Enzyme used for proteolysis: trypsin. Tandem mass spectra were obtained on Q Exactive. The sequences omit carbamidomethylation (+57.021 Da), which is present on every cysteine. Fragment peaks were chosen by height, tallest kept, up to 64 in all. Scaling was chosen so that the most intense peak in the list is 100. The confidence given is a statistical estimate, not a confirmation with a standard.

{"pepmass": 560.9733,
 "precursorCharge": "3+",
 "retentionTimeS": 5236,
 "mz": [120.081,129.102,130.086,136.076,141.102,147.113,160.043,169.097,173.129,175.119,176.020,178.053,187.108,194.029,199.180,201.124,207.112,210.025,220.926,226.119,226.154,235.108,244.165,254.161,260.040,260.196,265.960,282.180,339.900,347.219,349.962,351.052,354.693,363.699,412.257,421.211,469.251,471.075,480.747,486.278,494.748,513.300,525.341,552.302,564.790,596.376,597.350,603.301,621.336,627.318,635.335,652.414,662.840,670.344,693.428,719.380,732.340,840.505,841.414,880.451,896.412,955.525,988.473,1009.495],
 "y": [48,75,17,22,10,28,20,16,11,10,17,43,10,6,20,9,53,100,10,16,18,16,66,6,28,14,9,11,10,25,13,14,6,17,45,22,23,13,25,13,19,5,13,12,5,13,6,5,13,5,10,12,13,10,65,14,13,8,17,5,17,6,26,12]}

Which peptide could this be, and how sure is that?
{"RPSQKEDFPALPAPK": 0.99}

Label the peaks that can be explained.
mz,ion
147.11,y1
244.17,y2
412.26,y4
525.34,y5
596.38,y6
693.43,y7
347.22,y7^2
840.51,y8
955.53,y9
254.16,b2
469.25,b4
597.35,b5
363.70,b6^2
841.41,b7
421.21,b7^2
988.47,b8
494.75,b8^2
635.34,b11^2
719.38,b13^2
129.10,y1-H2O
130.09,y1-NH3
226.15,y2-H2O
354.69,b6-H2O^2
282.18,PAL internal
120.08,immonium F

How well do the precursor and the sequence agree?
The error is -0.9 ppm relative to the theoretical m/z of 560.9738.

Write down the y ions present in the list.
y1, y2, y4, y5, y6, y7, y8 and y9.

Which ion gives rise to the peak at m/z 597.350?
m/z 597.350, ion b5, the first 5 residues (RPSQK), charge 1+.